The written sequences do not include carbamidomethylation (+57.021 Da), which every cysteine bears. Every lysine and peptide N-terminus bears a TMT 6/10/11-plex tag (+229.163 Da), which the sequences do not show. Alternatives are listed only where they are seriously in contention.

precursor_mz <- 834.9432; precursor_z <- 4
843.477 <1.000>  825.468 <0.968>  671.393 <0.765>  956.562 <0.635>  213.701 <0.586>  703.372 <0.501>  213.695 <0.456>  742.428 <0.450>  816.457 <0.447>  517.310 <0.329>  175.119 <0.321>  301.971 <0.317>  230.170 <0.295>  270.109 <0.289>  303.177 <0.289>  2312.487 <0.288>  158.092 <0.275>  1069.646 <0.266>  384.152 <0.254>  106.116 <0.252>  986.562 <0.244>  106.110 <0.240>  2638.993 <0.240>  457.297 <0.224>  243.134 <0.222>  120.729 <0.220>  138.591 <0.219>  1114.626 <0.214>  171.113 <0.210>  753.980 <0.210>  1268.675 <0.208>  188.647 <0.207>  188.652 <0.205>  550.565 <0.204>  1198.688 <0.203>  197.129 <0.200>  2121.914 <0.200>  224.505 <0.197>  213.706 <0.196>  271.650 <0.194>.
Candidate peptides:
1. LNVDATIIELDGNPDGNEIQAVLGEITGAR (good)
Modifications: only the fixed ones
Formula: C140[13C]4H239N38[15N]O51
Bond coverage: 14 of 29
Observed mass: 3335.744 Da
Stretches of unproven order: L1-N2, V3-D4, L10-I19, A21-V22, G24-E25, I26-T27, G28-A29
Labelled peaks: 158.09 -> y1-NH3 | 171.11 -> internal-AV | 175.12 -> y1 | 230.17 -> tag ion | 243.13 -> internal-IE | 270.11 -> internal-PDG | 303.18 -> y3 | 384.15 -> internal-DGNP | 457.30 -> b2 | 517.31 -> y5 | 671.39 -> b4 | 703.37 -> y7 | 742.43 -> b5 | 816.46 -> y8 | 825.47 -> b6-H2O | 843.48 -> b6 | 956.56 -> b7 | 986.56 -> y10 | 1069.65 -> b8 | 1114.63 -> y11 | 1198.69 -> b9

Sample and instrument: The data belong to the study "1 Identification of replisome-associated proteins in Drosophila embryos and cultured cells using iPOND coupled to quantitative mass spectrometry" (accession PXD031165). Species of origin: Drosophila melanogaster. Conditions of this sample: material: whole embryos; time: 3-5 h after egg laying (post-MZT); extract: iPOND streptavidin pull-down of EdU-labelled nascent chromatin; multiplexed conditions: EdU pulse and thymidine chase replicates. The proteins underwent trypsin digestion. Fragmented by HCD.